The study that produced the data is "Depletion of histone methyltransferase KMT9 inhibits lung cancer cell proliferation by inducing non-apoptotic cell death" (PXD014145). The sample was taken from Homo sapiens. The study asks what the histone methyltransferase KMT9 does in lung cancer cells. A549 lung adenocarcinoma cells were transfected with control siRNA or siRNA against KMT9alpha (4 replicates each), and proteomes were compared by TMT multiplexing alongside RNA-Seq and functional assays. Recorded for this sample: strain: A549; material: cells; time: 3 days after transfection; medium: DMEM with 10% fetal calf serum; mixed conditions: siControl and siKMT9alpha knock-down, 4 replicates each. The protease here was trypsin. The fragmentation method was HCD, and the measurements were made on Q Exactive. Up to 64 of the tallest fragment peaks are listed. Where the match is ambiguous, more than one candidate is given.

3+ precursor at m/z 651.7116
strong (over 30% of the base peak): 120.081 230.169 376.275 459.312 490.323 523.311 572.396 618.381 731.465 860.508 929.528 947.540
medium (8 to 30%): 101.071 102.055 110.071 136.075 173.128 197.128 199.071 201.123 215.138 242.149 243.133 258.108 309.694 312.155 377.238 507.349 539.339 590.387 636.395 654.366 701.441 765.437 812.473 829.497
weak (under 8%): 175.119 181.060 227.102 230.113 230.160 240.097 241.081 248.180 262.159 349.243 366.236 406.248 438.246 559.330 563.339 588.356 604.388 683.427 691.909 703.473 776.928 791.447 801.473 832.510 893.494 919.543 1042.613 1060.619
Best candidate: [TMT6plex]-FLQLESLQELM[Oxidation]K[TMT6plex]
Confidence in the match: confident, 99%
PTMs: a TMT 6/10/11-plex tag on the N-terminus, oxidation on M11 and a TMT 6/10/11-plex tag on K12; Molecular formula: C83[13C]8H151N17[15N]2O25S; Mass error: +3.7 ppm; Matched intensity: 81%; Bond coverage: 11 of 11; Observed mass: 1952.113 Da; Order not shown by the fragments: none
Interpreted peaks: 376.275 -> y(1), 523.311 -> y(2), 262.159 -> y(2)^2, 636.395 -> y(3), 765.437 -> y(4), 893.494 -> y(5), 377.238 -> b(1), 490.323 -> b(2), 618.381 -> b(3), 731.465 -> b(4), 860.508 -> b(5), 947.540 -> b(6), 1060.619 -> b(7), 459.312 -> y(2)-CH4SO, 230.160 -> y(2)-CH4SO^2, 572.396 -> y(3)-CH4SO, 701.441 -> y(4)-CH4SO, 829.497 -> y(5)-CH4SO, 438.246 -> y(5)-H2O^2, 929.528 -> b(6)-H2O, 1042.613 -> b(7)-H2O, 349.243 -> a(1), 590.387 -> a(3), 703.473 -> a(4), 832.510 -> a(5), 919.543 -> a(6), 173.128 -> internal SL-CO, 201.123 -> internal SL, 215.138 -> internal LE-CO, 230.113 -> internal QE-CO, 240.097 -> internal QE-H2O, 242.149 -> internal LQ, 243.133 -> internal LE, 258.108 -> internal QE, 101.071 -> imm(Q), 102.055 -> imm(E), 120.081 -> imm(F), 230.169 -> intact tag